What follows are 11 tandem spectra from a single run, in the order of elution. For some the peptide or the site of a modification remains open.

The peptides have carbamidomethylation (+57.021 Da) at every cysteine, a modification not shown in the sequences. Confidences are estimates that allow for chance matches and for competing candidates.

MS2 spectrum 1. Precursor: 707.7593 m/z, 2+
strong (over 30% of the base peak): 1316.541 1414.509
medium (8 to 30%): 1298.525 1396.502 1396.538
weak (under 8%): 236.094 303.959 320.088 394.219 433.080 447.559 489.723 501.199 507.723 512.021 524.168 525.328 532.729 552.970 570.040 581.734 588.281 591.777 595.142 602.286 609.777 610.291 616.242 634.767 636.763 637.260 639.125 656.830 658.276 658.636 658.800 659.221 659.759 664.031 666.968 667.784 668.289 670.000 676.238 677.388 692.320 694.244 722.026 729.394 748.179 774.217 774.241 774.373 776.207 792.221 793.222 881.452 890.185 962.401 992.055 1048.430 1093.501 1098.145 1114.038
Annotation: 524.168 [b5-H3PO4], 525.328 [y4], 532.729 [y9-H3PO4^2], 692.320 [y5], 792.221 [b7-H3PO4], 890.185 [b7], 1414.509 [precursor]
Top candidate: HDSS(ph)DTS(ph)PPRR (confidence 35%); or HDS(ph)SDTS(ph)PPRR (confidence 35%); or HDSSDT(ph)S(ph)PPRR (confidence 10%)
The site of the modification is ambiguous.

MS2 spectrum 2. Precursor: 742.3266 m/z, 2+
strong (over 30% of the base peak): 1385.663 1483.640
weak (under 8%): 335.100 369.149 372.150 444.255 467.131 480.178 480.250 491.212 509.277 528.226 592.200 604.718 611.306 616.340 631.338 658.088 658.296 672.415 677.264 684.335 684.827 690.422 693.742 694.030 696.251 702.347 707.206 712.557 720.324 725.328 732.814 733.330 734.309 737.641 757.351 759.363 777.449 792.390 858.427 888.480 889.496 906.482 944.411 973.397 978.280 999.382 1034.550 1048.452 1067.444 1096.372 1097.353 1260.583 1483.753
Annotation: 480.178 [b5-H3PO4], 658.296 [y11^2], 672.415 [y6-H2O], 690.422 [y6], 696.251 [b7-H3PO4], 707.206 [b6], 733.330 [precursor-H2O^2], 777.449 [y7], 888.480 [y8-H2O], 906.482 [y8], 978.280 [b9-NH3], 1034.550 [y9], 1096.372 [b10], 1483.640 [precursor]
Top candidate: (pyro)-QGNS(ph)QESSNTIKK (confidence 90%)

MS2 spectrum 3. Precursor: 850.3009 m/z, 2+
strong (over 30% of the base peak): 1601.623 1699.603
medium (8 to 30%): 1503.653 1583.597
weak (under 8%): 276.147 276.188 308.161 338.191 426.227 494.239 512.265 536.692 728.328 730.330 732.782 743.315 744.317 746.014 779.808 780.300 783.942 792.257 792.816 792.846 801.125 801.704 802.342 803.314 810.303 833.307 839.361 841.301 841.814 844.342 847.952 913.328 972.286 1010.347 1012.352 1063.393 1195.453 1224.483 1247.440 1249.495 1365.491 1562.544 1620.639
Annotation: 494.239 [y4-H2O], 728.328 [y6], 732.782 [y13-H3PO4^2], 841.301 [precursor-H2O^2], 972.286 [b8], 1010.347 [y8], 1063.393 [y9-H2O], 1365.491 [y12-H3PO4], 1562.544 [y13], 1699.603 [precursor]
Top candidate: HVT(ph)SNAS(ph)DSESSYR (confidence 45%); or HVTS(ph)NAS(ph)DSESSYR (confidence 35%)
The site of the modification is ambiguous.

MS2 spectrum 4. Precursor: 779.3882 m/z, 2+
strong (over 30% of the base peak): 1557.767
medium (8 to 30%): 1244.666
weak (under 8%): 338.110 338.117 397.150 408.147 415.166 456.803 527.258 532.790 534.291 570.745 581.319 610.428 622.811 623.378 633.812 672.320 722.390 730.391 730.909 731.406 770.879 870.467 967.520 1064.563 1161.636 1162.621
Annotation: 397.150 [b3], 532.790 [y10^2], 581.319 [y11^2], 730.391 [precursor-H3PO4^2], 770.879 [precursor-NH3^2], 870.467 [y8], 967.520 [y9], 1064.563 [y10], 1161.636 [y11], 1244.666 [y12-H3PO4], 1557.767 [precursor]
Top candidate: SKT(ph)PPPPPQTAQTK (confidence 80%); or S(ph)KTPPPPPQTAQTK (confidence 10%)
The site of the modification is ambiguous.

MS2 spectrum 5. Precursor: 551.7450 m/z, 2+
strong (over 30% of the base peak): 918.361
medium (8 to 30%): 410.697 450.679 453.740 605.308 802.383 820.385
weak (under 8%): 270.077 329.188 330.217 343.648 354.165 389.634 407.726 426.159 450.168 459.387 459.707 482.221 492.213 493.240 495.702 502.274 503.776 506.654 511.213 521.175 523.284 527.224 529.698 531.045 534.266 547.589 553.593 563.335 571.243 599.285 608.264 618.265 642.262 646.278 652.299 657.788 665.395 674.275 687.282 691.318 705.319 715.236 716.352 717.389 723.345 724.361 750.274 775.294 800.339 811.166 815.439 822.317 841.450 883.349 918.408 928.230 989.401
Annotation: 410.697 [y8-H3PO4^2], 450.679 [y8-H2O^2], 482.221 [y4], 523.284 [b6-H3PO4], 652.299 [y6-H3PO4], 715.236 [int. PATS(ph)YD], 723.345 [y7-H3PO4], 750.274 [y6], 820.385 [y8-H3PO4], 918.361 [y8], 989.401 [y9]
Top candidate: LAPATS(ph)YDGK (confidence 50%); or LAPAT(ph)SYDGK (confidence 45%)
The site of the modification is ambiguous.

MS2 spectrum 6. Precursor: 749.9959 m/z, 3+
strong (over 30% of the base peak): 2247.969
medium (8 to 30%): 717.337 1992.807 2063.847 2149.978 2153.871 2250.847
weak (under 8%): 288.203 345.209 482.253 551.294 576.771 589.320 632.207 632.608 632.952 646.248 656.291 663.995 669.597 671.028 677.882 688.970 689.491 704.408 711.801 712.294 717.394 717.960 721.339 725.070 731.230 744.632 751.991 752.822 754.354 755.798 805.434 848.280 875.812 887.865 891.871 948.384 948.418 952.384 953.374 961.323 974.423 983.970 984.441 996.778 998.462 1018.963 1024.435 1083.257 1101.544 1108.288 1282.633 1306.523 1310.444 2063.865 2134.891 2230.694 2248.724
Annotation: 345.209 [y3], 482.253 [b5], 551.294 [b11-H3PO4^2], 717.337 [precursor-H3PO4^3], 887.865 [b16^2], 948.384 [y16^2], 952.384 [b17^2], 1018.963 [y19-H3PO4^2], 1992.807 [y17], 2063.847 [y18], 2134.891 [y19], 2247.969 [precursor]
Top candidate: IAAPELHKGDS(ph)DSEEDEPTK (confidence 65%); or IAAPELHKGDSDS(ph)EEDEPTK (confidence 25%)
The site of the modification is ambiguous.

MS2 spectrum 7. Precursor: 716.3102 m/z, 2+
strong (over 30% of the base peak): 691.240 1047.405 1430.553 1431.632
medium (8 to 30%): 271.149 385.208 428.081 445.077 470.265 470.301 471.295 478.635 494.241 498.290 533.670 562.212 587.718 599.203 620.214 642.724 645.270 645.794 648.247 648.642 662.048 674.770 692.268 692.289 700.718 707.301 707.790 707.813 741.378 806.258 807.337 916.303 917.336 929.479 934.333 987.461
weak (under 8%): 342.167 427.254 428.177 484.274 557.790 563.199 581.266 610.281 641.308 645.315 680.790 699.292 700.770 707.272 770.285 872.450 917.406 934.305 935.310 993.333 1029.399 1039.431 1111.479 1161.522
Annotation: 385.208 [b4], 427.254 [int. AELL], 484.274 [int. ELLQ], 498.290 [b5], 562.212 [y4], 645.270 [y10^2], 680.790 [y11^2], 691.240 [y5], 707.301 [precursor-H2O^2], 707.790 [precursor-NH3^2], 741.378 [b7], 806.258 [y6], 916.303 [y7-H2O], 934.333 [y7], 1029.399 [y8-H2O], 1047.405 [y8]
Top candidate: AAELLQDEY(ph)SGR (confidence 95%)

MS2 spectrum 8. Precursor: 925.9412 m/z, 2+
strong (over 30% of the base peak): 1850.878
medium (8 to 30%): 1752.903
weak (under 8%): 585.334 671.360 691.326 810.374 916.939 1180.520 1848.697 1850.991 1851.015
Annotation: 671.360 [b6], 810.374 [y7], 916.939 [precursor-H2O^2], 1180.520 [y11], 1850.878 [precursor]
Top candidate: IEEVLSPEGSPSKS(ph)PSK (confidence 40%); or IEEVLSPEGSPSKSPS(ph)K (confidence 10%); or IEEVLSPEGSPS(ph)KSPSK (confidence 10%)
The site of the modification is ambiguous.

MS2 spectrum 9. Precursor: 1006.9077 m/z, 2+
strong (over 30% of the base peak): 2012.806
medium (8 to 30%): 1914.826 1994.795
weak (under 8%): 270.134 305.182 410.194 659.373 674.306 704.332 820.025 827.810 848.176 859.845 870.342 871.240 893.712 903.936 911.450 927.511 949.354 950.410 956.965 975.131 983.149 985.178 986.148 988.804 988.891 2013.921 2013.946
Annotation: 305.182 [y3], 859.845 [y15-H2O^2], 2012.806 [precursor]
Top candidate: EFMDTTGERS(ph)PS(ph)PLTGK (confidence 40%); or EFMDT(ph)TGERSPS(ph)PLTGK (confidence 5%)
The site of the modification is ambiguous.

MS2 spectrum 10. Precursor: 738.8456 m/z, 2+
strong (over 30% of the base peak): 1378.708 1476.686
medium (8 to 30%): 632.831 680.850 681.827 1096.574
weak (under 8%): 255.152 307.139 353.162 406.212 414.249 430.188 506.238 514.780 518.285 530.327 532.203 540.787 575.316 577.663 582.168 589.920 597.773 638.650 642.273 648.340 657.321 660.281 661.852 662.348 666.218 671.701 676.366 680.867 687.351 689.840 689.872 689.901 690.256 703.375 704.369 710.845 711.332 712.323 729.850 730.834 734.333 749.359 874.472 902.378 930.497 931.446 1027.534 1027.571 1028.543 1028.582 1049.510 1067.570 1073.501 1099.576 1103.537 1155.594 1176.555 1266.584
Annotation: 506.238 [b7-H3PO4], 518.285 [y4], 575.316 [y5], 597.773 [y11^2], 632.831 [y13-H3PO4^2], 681.827 [y13^2], 703.375 [y6], 729.850 [precursor-H2O^2], 902.378 [b10], 930.497 [y9], 1027.571 [y10], 1028.582 [y10 13C], 1096.574 [y11-H3PO4], 1103.537 [b13-H3PO4], 1176.555 [y11-H2O], 1476.686 [precursor]
Top candidate: GGPAS(ph)PGGLQGLETR (confidence 99%)

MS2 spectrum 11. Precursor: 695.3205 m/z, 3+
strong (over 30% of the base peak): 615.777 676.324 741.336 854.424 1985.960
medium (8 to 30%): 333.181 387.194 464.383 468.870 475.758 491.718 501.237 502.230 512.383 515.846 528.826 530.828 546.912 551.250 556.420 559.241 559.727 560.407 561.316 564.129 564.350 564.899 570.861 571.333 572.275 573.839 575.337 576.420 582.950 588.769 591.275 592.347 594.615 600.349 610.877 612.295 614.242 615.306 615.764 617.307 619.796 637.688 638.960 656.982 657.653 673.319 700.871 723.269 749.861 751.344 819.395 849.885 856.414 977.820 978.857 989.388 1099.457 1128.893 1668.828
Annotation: 333.181 [y3], 387.194 [b3], 559.241 [y9^2], 612.295 [b5], 615.777 [y10^2], 676.324 [y6-H2O], 741.336 [b6], 854.424 [b7], 989.388 [y8], 1099.457 [y9-H2O]
Top candidate: KEEPQELLQS(ph)QDFVGEK (confidence 90%)

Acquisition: Organism: Homo sapiens. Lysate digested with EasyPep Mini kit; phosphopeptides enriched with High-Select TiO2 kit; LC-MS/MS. Digestion of the proteins employed trypsin.